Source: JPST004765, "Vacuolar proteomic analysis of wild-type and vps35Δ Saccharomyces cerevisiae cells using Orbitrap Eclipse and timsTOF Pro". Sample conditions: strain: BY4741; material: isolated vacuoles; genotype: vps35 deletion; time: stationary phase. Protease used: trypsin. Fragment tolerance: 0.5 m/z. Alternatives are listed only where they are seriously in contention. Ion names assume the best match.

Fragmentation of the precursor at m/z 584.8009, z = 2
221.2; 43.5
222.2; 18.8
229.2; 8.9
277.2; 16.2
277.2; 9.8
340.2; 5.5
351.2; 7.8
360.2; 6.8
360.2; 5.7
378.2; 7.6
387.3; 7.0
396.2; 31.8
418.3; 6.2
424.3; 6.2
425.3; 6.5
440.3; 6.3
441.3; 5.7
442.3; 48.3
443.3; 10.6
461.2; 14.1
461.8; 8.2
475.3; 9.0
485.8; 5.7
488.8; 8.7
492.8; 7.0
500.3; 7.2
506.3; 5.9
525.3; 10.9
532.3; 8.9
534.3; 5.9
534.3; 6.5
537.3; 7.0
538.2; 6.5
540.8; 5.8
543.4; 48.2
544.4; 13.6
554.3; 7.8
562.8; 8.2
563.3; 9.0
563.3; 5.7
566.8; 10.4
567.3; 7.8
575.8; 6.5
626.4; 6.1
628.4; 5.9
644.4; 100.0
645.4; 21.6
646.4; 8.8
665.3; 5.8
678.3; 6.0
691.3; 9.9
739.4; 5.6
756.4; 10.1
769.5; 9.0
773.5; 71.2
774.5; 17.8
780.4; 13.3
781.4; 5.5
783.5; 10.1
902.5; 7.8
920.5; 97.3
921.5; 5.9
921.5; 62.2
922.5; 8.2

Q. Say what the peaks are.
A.
* 442.3 = y4
* 543.4 = y5
* 644.4 = y6
* 773.5 = y7
* 387.3 = y7^2+
* 920.5 = y8
* 534.3 = y9^2+
* 396.2 = b3
* 525.3 = b4
* 424.3 = y4-H2O
* 425.3 = y4-NH3
* 756.4 = y7-NH3
* 902.5 = y8-H2O
* 378.2 = b3-H2O
* 221.2 = a2
* 575.8 = prec-H2O^2+
* 443.3 = y4 M+1
* 544.4 = y5 M+1
* 645.4 = y6 M+1
* 774.5 = y7 M+1
* 921.5 = y8 M+1

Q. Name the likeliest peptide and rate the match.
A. TFFETTPIGR
P(correct): 99%

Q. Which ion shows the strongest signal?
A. The peak at m/z 644.4 belongs to y6, i.e. the last 6 residues (TTPIGR), charge 1+.